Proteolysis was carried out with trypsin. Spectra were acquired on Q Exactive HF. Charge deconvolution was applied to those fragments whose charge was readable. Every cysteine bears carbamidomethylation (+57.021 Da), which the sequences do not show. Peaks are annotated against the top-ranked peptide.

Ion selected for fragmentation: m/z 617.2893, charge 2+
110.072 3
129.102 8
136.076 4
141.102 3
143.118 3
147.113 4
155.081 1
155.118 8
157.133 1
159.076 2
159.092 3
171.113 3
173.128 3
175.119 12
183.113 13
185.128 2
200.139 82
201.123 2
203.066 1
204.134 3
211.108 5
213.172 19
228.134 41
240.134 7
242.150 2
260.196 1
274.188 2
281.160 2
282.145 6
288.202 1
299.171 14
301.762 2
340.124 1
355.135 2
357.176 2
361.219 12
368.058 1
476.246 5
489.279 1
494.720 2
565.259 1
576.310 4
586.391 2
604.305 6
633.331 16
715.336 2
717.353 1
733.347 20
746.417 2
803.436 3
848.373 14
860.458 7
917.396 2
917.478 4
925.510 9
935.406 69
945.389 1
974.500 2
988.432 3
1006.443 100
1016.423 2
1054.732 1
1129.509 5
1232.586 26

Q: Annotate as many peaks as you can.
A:
y1 +R 175.119
y2 +V 274.188
y3 +S 361.219
y4 +D 476.246
y5 +Q 604.305
y6 +E 733.347
y7 +D 848.373
y8 +S 935.406
y9 +A 1006.443
b2 +NL 228.134
b3 +A 299.171
y6-H2O 715.336
y8-H2O 917.396
y9-H2O 988.432
y9-H2O²⁺ 494.720
b2-NH3 211.108
b3-H2O 281.160
b3-NH3 282.145
a2 200.139
internal-LA-CO 157.133
internal-AS 159.076
internal-LA 185.128
internal-SD 203.066

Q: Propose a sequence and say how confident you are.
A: NLASDEQDSVR - near certain

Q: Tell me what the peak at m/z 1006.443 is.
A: The identity of the m/z 1006.443 peak is y9: the last 9 residues (ASDEQDSVR), charge 1+.

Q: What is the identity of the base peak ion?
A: m/z 1006.443 is assigned as y9, that is, the last 9 residues (ASDEQDSVR), charge 1+.